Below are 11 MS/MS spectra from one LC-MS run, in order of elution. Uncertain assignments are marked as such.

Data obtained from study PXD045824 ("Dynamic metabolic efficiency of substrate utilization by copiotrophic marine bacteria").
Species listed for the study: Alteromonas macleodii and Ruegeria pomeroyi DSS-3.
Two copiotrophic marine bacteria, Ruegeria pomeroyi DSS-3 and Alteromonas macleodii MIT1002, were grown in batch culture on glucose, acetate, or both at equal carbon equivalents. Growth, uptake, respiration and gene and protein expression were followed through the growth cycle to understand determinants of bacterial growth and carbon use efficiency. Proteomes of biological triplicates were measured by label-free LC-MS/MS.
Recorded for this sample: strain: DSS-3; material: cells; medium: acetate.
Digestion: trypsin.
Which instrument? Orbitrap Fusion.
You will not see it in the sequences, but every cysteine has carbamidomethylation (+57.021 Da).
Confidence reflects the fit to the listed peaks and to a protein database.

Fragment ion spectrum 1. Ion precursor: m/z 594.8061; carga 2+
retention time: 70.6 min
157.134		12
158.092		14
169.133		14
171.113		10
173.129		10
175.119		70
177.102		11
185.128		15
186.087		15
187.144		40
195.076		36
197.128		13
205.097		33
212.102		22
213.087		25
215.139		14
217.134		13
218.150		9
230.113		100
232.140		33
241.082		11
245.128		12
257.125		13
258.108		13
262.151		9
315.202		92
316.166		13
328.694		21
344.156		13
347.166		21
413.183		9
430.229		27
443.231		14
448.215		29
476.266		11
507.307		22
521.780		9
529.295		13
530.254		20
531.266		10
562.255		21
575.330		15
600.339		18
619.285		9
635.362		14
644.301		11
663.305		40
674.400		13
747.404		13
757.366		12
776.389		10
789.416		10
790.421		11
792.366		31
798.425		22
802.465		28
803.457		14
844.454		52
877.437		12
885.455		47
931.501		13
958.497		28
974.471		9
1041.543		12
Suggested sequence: TQNPFAVDPAK picked at isotope +1 - 0.99
Peak assignments:
157.134		12 [unknown]
158.092		14 [unknown]
169.133		14 [unknown]
171.113		10 [unknown]
173.129		10 [unknown]
175.119		70 [unknown]
177.102		11 [unknown]
185.128		15 [unknown]
186.087		15 [unknown]
187.144		40 [unknown]
195.076		36 [unknown]
197.128		13 [unknown]
205.097		33 [unknown]
212.102		22 [b2-H2O]
213.087		25 [b2-NH3]
215.139		14 [unknown]
217.134		13 [unknown]
218.150		9 [y2]
230.113		100 [b2]
232.140		33 [unknown]
241.082		11 [unknown]
245.128		12 [unknown]
257.125		13 [unknown]
258.108		13 [unknown]
262.151		9 [unknown]
315.202		92 [y3]
316.166		13 [internal-PFA]
328.694		21 [unknown]
344.156		13 [b3]
347.166		21 [unknown]
413.183		9 [unknown]
430.229		27 [y4]
443.231		14 [unknown]
448.215		29 [unknown]
476.266		11 [unknown]
507.307		22 [unknown]
521.780		9 [unknown]
529.295		13 [y5]
530.254		20 [unknown]
531.266		10 [unknown]
562.255		21 [unknown]
575.330		15 [unknown]
600.339		18 [y6]
619.285		9 [unknown]
635.362		14 [unknown]
644.301		11 [unknown]
663.305		40 [unknown]
674.400		13 [unknown]
747.404		13 [y7]
757.366		12 [unknown]
776.389		10 [unknown]
789.416		10 [unknown]
790.421		11 [unknown]
792.366		31 [unknown]
798.425		22 [unknown]
802.465		28 [unknown]
803.457		14 [unknown]
844.454		52 [y8]
877.437		12 [unknown]
885.455		47 [unknown]
931.501		13 [unknown]
958.497		28 [y9]
974.471		9 [unknown]
1041.543		12 [unknown]

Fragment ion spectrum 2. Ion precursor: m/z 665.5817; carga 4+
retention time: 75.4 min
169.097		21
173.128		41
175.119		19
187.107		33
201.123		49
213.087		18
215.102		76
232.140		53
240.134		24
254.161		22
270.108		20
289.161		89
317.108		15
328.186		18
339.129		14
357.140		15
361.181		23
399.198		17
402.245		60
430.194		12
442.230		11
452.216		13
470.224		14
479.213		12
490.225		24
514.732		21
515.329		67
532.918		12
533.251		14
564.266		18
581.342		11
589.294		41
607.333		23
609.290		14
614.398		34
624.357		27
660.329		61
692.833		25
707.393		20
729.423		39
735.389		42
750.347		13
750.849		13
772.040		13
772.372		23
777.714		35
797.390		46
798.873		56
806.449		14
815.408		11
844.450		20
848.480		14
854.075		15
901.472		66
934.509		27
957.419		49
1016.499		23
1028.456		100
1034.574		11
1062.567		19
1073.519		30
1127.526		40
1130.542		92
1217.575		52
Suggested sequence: VDLPRPQQQPDGSLVACHAVEEGR picked at isotope +1 - 0.99
Peak assignments:
169.097		21 [unknown]
173.128		41 [internal-SL-CO]
175.119		19 [y1]
187.107		33 [a2]
201.123		49 [internal-SL]
213.087		18 [internal-PD]
215.102		76 [b2]
232.140		53 [y2]
240.134		24 [unknown]
254.161		22 [internal-PR]
270.108		20 [internal-PDG]
289.161		89 [unknown]
317.108		15 [unknown]
328.186		18 [b3]
339.129		14 [unknown]
357.140		15 [internal-PDGS]
361.181		23 [y3]
399.198		17 [y7^2+]
402.245		60 [unknown]
430.194		12 [unknown]
442.230		11 [unknown]
452.216		13 [unknown]
470.224		14 [internal-PDGSL]
479.213		12 [y8^2+]
490.225		24 [y4]
514.732		21 [y9^2+]
515.329		67 [unknown]
532.918		12 [y15^3+]
533.251		14 [y15^3+ 13C]
564.266		18 [y10^2+]
581.342		11 [b5]
589.294		41 [y5]
607.333		23 [internal-PRPQQ]
609.290		14 [unknown]
614.398		34 [unknown]
624.357		27 [unknown]
660.329		61 [y6]
692.833		25 [y13^2+]
707.393		20 [unknown]
729.423		39 [unknown]
735.389		42 [internal-PRPQQQ]
750.347		13 [y14^2+]
750.849		13 [y14^2+ 13C]
772.040		13 [unknown]
772.372		23 [unknown]
777.714		35 [y21^3+]
797.390		46 [y7]
798.873		56 [y15^2+]
806.449		14 [b7]
815.408		11 [y22^3+]
844.450		20 [unknown]
848.480		14 [unknown]
854.075		15 [unknown]
901.472		66 [unknown]
934.509		27 [b8]
957.419		49 [y8]
1016.499		23 [unknown]
1028.456		100 [y9]
1034.574		11 [a9]
1062.567		19 [b9]
1073.519		30 [unknown]
1127.526		40 [y10]
1130.542		92 [unknown]
1217.575		52 [unknown]

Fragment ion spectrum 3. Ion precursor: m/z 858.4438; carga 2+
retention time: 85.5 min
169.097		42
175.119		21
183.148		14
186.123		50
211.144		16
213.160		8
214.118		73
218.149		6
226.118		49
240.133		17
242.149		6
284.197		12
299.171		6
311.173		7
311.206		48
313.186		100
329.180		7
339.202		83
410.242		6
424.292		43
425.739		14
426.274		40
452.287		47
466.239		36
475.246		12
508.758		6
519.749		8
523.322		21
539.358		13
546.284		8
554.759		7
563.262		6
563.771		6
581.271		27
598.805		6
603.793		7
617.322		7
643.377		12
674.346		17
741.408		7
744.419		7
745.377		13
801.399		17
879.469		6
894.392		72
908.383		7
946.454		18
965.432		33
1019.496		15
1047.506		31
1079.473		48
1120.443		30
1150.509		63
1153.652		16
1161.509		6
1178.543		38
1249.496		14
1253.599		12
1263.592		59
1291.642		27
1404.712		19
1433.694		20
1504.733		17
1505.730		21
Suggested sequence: IPAGILANAPTDDQYR picked at isotope +1 - 0.99
Peak assignments:
169.097		42 [unknown]
175.119		21 [y1]
183.148		14 [a2]
186.123		50 [unknown]
211.144		16 [b2]
213.160		8 [unknown]
214.118		73 [unknown]
218.149		6 [unknown]
226.118		49 [internal-PAG]
240.133		17 [unknown]
242.149		6 [internal-AGI]
284.197		12 [internal-GIL]
299.171		6 [internal-LAN]
311.173		7 [unknown]
311.206		48 [a4]
313.186		100 [unknown]
329.180		7 [unknown]
339.202		83 [b4]
410.242		6 [unknown]
424.292		43 [a5]
425.739		14 [unknown]
426.274		40 [unknown]
452.287		47 [b5]
466.239		36 [y3]
475.246		12 [unknown]
508.758		6 [unknown]
519.749		8 [unknown]
523.322		21 [internal-PAGILA]
539.358		13 [unknown]
546.284		8 [unknown]
554.759		7 [unknown]
563.262		6 [unknown]
563.771		6 [unknown]
581.271		27 [y4]
598.805		6 [unknown]
603.793		7 [unknown]
617.322		7 [unknown]
643.377		12 [unknown]
674.346		17 [unknown]
741.408		7 [unknown]
744.419		7 [unknown]
745.377		13 [unknown]
801.399		17 [y15^2+]
879.469		6 [unknown]
894.392		72 [y7]
908.383		7 [unknown]
946.454		18 [unknown]
965.432		33 [y8]
1019.496		15 [unknown]
1047.506		31 [unknown]
1079.473		48 [y9]
1120.443		30 [unknown]
1150.509		63 [y10]
1153.652		16 [unknown]
1161.509		6 [unknown]
1178.543		38 [unknown]
1249.496		14 [unknown]
1253.599		12 [unknown]
1263.592		59 [y11]
1291.642		27 [unknown]
1404.712		19 [unknown]
1433.694		20 [y13]
1504.733		17 [y14]
1505.730		21 [y14 13C]

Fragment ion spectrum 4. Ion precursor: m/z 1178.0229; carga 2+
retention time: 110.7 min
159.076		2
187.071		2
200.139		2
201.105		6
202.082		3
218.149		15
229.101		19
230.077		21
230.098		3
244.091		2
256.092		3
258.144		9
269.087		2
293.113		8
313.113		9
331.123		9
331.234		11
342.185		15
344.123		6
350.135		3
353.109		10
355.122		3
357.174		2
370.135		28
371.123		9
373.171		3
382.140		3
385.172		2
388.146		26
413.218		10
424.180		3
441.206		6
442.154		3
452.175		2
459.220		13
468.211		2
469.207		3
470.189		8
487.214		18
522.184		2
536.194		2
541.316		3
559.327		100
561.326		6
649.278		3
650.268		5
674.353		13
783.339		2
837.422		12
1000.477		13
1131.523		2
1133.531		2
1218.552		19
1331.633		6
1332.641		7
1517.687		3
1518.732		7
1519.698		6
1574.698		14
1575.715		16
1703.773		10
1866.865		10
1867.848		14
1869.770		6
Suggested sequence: NDTGVYEGGEISMYYDPMIAK picked at isotope +2 - 0.99
Peak assignments:
159.076		2 [internal-TG]
187.071		2 [internal-EG]
200.139		2 [y2-H2O]
201.105		6 [internal-PM-CO]
202.082		3 [a2]
218.149		15 [y2]
229.101		19 [internal-PM]
230.077		21 [b2]
230.098		3 [unknown]
244.091		2 [internal-EGG]
256.092		3 [unknown]
258.144		9 [internal-TGV]
269.087		2 [unknown]
293.113		8 [internal-YE]
313.113		9 [b3-H2O]
331.123		9 [b3]
331.234		11 [y3]
342.185		15 [internal-PMI]
344.123		6 [unknown]
350.135		3 [internal-YEG]
353.109		10 [unknown]
355.122		3 [unknown]
357.174		2 [internal-GGEI]
370.135		28 [b4-H2O]
371.123		9 [b4-NH3]
373.171		3 [internal-DTGV]
382.140		3 [internal-SMY]
385.172		2 [unknown]
388.146		26 [b4]
413.218		10 [internal-PMIA]
424.180		3 [unknown]
441.206		6 [unknown]
442.154		3 [unknown]
452.175		2 [unknown]
459.220		13 [a5]
468.211		2 [unknown]
469.207		3 [b5-H2O]
470.189		8 [b5-NH3]
487.214		18 [b5]
522.184		2 [unknown]
536.194		2 [unknown]
541.316		3 [unknown]
559.327		100 [y5]
561.326		6 [unknown]
649.278		3 [unknown]
650.268		5 [b6]
674.353		13 [y6]
783.339		2 [unknown]
837.422		12 [y7]
1000.477		13 [y8]
1131.523		2 [y9]
1133.531		2 [unknown]
1218.552		19 [y10]
1331.633		6 [y11]
1332.641		7 [y11 13C]
1517.687		3 [y13]
1518.732		7 [unknown]
1519.698		6 [unknown]
1574.698		14 [unknown]
1575.715		16 [unknown]
1703.773		10 [y15]
1866.865		10 [unknown]
1867.848		14 [unknown]
1869.770		6 [unknown]

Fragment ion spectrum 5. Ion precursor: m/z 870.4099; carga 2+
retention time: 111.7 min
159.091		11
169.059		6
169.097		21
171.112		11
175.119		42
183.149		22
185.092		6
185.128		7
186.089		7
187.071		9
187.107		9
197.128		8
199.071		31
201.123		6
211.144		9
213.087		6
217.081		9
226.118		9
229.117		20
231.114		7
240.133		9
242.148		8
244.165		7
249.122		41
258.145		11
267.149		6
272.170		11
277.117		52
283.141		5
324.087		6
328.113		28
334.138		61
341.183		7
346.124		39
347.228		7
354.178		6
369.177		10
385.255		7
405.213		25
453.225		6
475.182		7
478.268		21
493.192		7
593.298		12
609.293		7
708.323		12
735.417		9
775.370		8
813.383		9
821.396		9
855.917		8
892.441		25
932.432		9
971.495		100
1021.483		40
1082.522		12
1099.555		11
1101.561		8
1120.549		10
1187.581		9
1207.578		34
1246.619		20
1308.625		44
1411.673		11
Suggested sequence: DTEFFQPVSGMDLPR picked at isotope +1 - 0.99
Peak assignments:
159.091		11 [unknown]
169.059		6 [unknown]
169.097		21 [unknown]
171.112		11 [unknown]
175.119		42 [y1]
183.149		22 [unknown]
185.092		6 [unknown]
185.128		7 [unknown]
186.089		7 [unknown]
187.071		9 [unknown]
187.107		9 [unknown]
197.128		8 [unknown]
199.071		31 [b2-H2O]
201.123		6 [unknown]
211.144		9 [unknown]
213.087		6 [unknown]
217.081		9 [b2]
226.118		9 [unknown]
229.117		20 [unknown]
231.114		7 [unknown]
240.133		9 [unknown]
242.148		8 [unknown]
244.165		7 [unknown]
249.122		41 [unknown]
258.145		11 [unknown]
267.149		6 [unknown]
272.170		11 [y2]
277.117		52 [unknown]
283.141		5 [unknown]
324.087		6 [unknown]
328.113		28 [b3-H2O]
334.138		61 [unknown]
341.183		7 [internal-PVSG]
346.124		39 [b3]
347.228		7 [unknown]
354.178		6 [unknown]
369.177		10 [unknown]
385.255		7 [y3]
405.213		25 [unknown]
453.225		6 [unknown]
475.182		7 [b4-H2O]
478.268		21 [unknown]
493.192		7 [b4]
593.298		12 [unknown]
609.293		7 [unknown]
708.323		12 [unknown]
735.417		9 [unknown]
775.370		8 [y7]
813.383		9 [unknown]
821.396		9 [unknown]
855.917		8 [unknown]
892.441		25 [unknown]
932.432		9 [unknown]
971.495		100 [y9]
1021.483		40 [unknown]
1082.522		12 [y10-NH3]
1099.555		11 [y10]
1101.561		8 [unknown]
1120.549		10 [unknown]
1187.581		9 [unknown]
1207.578		34 [unknown]
1246.619		20 [y11]
1308.625		44 [unknown]
1411.673		11 [unknown]

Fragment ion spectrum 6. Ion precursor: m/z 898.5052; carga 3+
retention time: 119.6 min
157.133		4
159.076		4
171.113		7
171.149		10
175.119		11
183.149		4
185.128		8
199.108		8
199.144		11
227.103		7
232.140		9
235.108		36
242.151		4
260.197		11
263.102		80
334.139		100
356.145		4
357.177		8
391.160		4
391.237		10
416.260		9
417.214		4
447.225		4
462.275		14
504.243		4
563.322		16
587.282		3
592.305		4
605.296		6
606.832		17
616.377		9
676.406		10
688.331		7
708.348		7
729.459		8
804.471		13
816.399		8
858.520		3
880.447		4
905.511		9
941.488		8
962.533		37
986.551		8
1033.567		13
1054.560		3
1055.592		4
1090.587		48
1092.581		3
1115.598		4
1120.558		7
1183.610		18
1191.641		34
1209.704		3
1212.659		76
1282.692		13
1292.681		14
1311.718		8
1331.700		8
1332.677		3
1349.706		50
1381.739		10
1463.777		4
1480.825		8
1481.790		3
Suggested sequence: VVLDEEAGKIEVVVPEEQLSLAIGR picked at isotope +1 - 0.90
Peak assignments:
157.133		4 [unknown]
159.076		4 [unknown]
171.113		7 [unknown]
171.149		10 [a2]
175.119		11 [y1]
183.149		4 [unknown]
185.128		8 [unknown]
199.108		8 [unknown]
199.144		11 [b2]
227.103		7 [unknown]
232.140		9 [y2]
235.108		36 [unknown]
242.151		4 [internal-AIG]
260.197		11 [unknown]
263.102		80 [unknown]
334.139		100 [unknown]
356.145		4 [internal-PEE]
357.177		8 [unknown]
391.160		4 [unknown]
391.237		10 [unknown]
416.260		9 [y4]
417.214		4 [unknown]
447.225		4 [unknown]
462.275		14 [unknown]
504.243		4 [unknown]
563.322		16 [unknown]
587.282		3 [unknown]
592.305		4 [b11^2+]
605.296		6 [unknown]
606.832		17 [y11^2+]
616.377		9 [y6]
676.406		10 [unknown]
688.331		7 [unknown]
708.348		7 [unknown]
729.459		8 [y7]
804.471		13 [unknown]
816.399		8 [unknown]
858.520		3 [unknown]
880.447		4 [unknown]
905.511		9 [unknown]
941.488		8 [b9]
962.533		37 [unknown]
986.551		8 [y9]
1033.567		13 [unknown]
1054.560		3 [b10]
1055.592		4 [unknown]
1090.587		48 [unknown]
1092.581		3 [unknown]
1115.598		4 [y10]
1120.558		7 [unknown]
1183.610		18 [b11]
1191.641		34 [unknown]
1209.704		3 [unknown]
1212.659		76 [y11]
1282.692		13 [b12]
1292.681		14 [unknown]
1311.718		8 [y12]
1331.700		8 [unknown]
1332.677		3 [unknown]
1349.706		50 [unknown]
1381.739		10 [b13]
1463.777		4 [b14-NH3]
1480.825		8 [b14]
1481.790		3 [unknown]

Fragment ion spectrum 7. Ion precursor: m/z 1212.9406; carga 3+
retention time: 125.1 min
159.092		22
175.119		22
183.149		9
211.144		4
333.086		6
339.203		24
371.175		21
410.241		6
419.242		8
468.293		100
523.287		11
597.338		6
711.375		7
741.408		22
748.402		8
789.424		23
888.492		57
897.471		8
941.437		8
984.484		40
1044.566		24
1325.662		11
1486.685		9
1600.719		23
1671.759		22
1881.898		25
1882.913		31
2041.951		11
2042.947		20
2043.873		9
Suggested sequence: APHLLAGEVPSPIQAICPLADCGNGISWNEPPVR picked at isotope +1 - 0.90
Peak assignments:
159.092		22 [imm. W]
175.119		22 [y1]
183.149		9 [internal-PI-CO]
211.144		4 [internal-PI]
333.086		6 [internal-DCG]
339.203		24 [internal-PIQ]
371.175		21 [internal-ICP]
410.241		6 [internal-PIQA]
419.242		8 [b4]
468.293		100 [y4]
523.287		11 [internal-PSPIQ]
597.338		6 [y5]
711.375		7 [y6]
741.408		22 [b15^2+]
748.402		8 [unknown]
789.424		23 [b8]
888.492		57 [b9]
897.471		8 [y7]
941.437		8 [y17^2+]
984.484		40 [y8]
1044.566		24 [unknown]
1325.662		11 [y12]
1486.685		9 [unknown]
1600.719		23 [y14]
1671.759		22 [y15]
1881.898		25 [y17]
1882.913		31 [y17 13C]
2041.951		11 [y18]
2042.947		20 [y18 13C]
2043.873		9 [unknown]

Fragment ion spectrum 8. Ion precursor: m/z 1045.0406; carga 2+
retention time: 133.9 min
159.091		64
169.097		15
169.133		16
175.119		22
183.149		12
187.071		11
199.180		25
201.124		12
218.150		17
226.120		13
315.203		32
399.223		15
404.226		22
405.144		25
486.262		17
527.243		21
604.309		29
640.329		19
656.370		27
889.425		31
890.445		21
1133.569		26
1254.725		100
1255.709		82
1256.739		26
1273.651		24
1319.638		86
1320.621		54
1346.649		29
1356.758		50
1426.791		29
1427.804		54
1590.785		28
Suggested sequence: TGMDWAATPVLAFAGIGNPAK picked at isotope +1 - 0.85
Peak assignments:
159.091		64 [imm. W]
169.097		15 [unknown]
169.133		16 [unknown]
175.119		22 [unknown]
183.149		12 [unknown]
187.071		11 [unknown]
199.180		25 [unknown]
201.124		12 [y2-NH3]
218.150		17 [y2]
226.120		13 [unknown]
315.203		32 [y3]
399.223		15 [unknown]
404.226		22 [unknown]
405.144		25 [b4]
486.262		17 [y5]
527.243		21 [unknown]
604.309		29 [unknown]
640.329		19 [unknown]
656.370		27 [y7]
889.425		31 [unknown]
890.445		21 [unknown]
1133.569		26 [unknown]
1254.725		100 [y13]
1255.709		82 [unknown]
1256.739		26 [unknown]
1273.651		24 [unknown]
1319.638		86 [unknown]
1320.621		54 [unknown]
1346.649		29 [unknown]
1356.758		50 [unknown]
1426.791		29 [y15]
1427.804		54 [y15 13C]
1590.785		28 [unknown]

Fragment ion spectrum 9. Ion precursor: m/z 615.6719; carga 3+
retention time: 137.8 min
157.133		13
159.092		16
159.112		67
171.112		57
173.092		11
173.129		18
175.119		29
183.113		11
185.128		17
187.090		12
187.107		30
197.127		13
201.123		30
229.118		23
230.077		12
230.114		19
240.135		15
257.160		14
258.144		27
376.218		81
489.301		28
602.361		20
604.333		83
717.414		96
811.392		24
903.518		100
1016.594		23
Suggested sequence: GLSVEDNILSVLDITQK picked at isotope +1 - 0.98
Peak assignments:
157.133		13 [unknown]
159.092		16 [unknown]
159.112		67 [internal-SV-CO]
171.112		57 [b2]
173.092		11 [unknown]
173.129		18 [internal-LS-CO]
175.119		29 [unknown]
183.113		11 [internal-LS-H2O]
185.128		17 [unknown]
187.090		12 [unknown]
187.107		30 [internal-SV]
197.127		13 [unknown]
201.123		30 [internal-LS]
229.118		23 [internal-VE]
230.077		12 [internal-DN]
230.114		19 [internal-TQ]
240.135		15 [b3-H2O]
257.160		14 [y2-H2O]
258.144		27 [b3]
376.218		81 [y3]
489.301		28 [y4]
602.361		20 [unknown]
604.333		83 [y5]
717.414		96 [y6]
811.392		24 [b8-NH3]
903.518		100 [y8]
1016.594		23 [y9]

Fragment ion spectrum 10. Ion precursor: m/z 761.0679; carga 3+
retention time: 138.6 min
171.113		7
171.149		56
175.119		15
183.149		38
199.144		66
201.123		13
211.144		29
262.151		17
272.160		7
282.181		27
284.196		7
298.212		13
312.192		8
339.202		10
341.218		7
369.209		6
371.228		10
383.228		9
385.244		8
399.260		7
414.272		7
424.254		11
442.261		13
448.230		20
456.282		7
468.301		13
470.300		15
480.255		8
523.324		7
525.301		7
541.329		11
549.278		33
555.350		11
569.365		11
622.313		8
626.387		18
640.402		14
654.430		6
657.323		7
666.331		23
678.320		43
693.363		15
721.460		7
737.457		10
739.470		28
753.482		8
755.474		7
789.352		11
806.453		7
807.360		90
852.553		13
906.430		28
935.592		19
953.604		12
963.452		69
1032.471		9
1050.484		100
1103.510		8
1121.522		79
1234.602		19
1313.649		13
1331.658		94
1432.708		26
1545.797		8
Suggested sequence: YAVSPQISVEDITAIAAAGFTR picked at isotope +1 - 0.60
Peak assignments:
171.113		7 [unknown]
171.149		56 [unknown]
175.119		15 [y1]
183.149		38 [unknown]
199.144		66 [unknown]
201.123		13 [unknown]
211.144		29 [unknown]
262.151		17 [unknown]
272.160		7 [unknown]
282.181		27 [unknown]
284.196		7 [unknown]
298.212		13 [unknown]
312.192		8 [unknown]
339.202		10 [unknown]
341.218		7 [unknown]
369.209		6 [unknown]
371.228		10 [unknown]
383.228		9 [unknown]
385.244		8 [unknown]
399.260		7 [unknown]
414.272		7 [unknown]
424.254		11 [unknown]
442.261		13 [unknown]
448.230		20 [unknown]
456.282		7 [unknown]
468.301		13 [unknown]
470.300		15 [unknown]
480.255		8 [y4]
523.324		7 [unknown]
525.301		7 [unknown]
541.329		11 [unknown]
549.278		33 [unknown]
555.350		11 [unknown]
569.365		11 [unknown]
622.313		8 [unknown]
626.387		18 [unknown]
640.402		14 [unknown]
654.430		6 [unknown]
657.323		7 [unknown]
666.331		23 [unknown]
678.320		43 [unknown]
693.363		15 [y7]
721.460		7 [unknown]
737.457		10 [unknown]
739.470		28 [unknown]
753.482		8 [unknown]
755.474		7 [unknown]
789.352		11 [unknown]
806.453		7 [y8]
807.360		90 [unknown]
852.553		13 [unknown]
906.430		28 [unknown]
935.592		19 [unknown]
953.604		12 [unknown]
963.452		69 [unknown]
1032.471		9 [unknown]
1050.484		100 [unknown]
1103.510		8 [unknown]
1121.522		79 [unknown]
1234.602		19 [unknown]
1313.649		13 [unknown]
1331.658		94 [unknown]
1432.708		26 [unknown]
1545.797		8 [unknown]

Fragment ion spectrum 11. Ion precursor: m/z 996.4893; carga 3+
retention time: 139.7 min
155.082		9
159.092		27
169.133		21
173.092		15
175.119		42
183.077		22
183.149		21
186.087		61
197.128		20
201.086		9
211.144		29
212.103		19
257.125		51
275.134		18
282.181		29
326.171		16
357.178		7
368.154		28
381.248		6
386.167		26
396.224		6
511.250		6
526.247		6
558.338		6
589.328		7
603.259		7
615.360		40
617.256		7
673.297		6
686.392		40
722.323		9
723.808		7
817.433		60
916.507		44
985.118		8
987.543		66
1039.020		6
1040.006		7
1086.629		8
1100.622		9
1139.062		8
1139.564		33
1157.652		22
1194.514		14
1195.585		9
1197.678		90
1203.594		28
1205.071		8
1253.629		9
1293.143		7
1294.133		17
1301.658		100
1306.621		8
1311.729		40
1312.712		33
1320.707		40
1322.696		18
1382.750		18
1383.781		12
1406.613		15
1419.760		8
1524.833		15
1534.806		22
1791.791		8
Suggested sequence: EAGQPVEAENWMVAAANPLAVMAGGNVLR with a sodium ion in place of a proton (+21.982 Da) (unlocalised) - 0.90
Peak assignments:
155.082		9 [unknown]
159.092		27 [imm. W]
169.133		21 [internal-PV-CO]
173.092		15 [a2]
175.119		42 [y1]
183.077		22 [b2-H2O]
183.149		21 [internal-PL-CO]
186.087		61 [internal-GQ]
197.128		20 [internal-PV]
201.086		9 [b2]
211.144		29 [internal-PL]
212.103		19 [internal-NP]
257.125		51 [internal-AGQ]
275.134		18 [unknown]
282.181		29 [internal-PLA]
326.171		16 [internal-PVE]
357.178		7 [unknown]
368.154		28 [b4-H2O]
381.248		6 [internal-PLAV]
386.167		26 [b4]
396.224		6 [internal-ANPL]
511.250		6 [unknown]
526.247		6 [unknown]
558.338		6 [y5]
589.328		7 [unknown]
603.259		7 [unknown]
615.360		40 [y6]
617.256		7 [unknown]
673.297		6 [unknown]
686.392		40 [y7]
722.323		9 [unknown]
723.808		7 [unknown]
817.433		60 [y8]
916.507		44 [y9]
985.118		8 [unknown]
987.543		66 [y10]
1039.020		6 [unknown]
1040.006		7 [unknown]
1086.629		8 [unknown]
1100.622		9 [y11]
1139.062		8 [y22^2+]
1139.564		33 [unknown]
1157.652		22 [unknown]
1194.514		14 [unknown]
1195.585		9 [unknown]
1197.678		90 [y12]
1203.594		28 [y23^2+]
1205.071		8 [unknown]
1253.629		9 [unknown]
1293.143		7 [y25-NH3^2+]
1294.133		17 [unknown]
1301.658		100 [y25^2+]
1306.621		8 [unknown]
1311.729		40 [y13]
1312.712		33 [unknown]
1320.707		40 [unknown]
1322.696		18 [unknown]
1382.750		18 [y14]
1383.781		12 [unknown]
1406.613		15 [unknown]
1419.760		8 [unknown]
1524.833		15 [y16]
1534.806		22 [unknown]
1791.791		8 [unknown]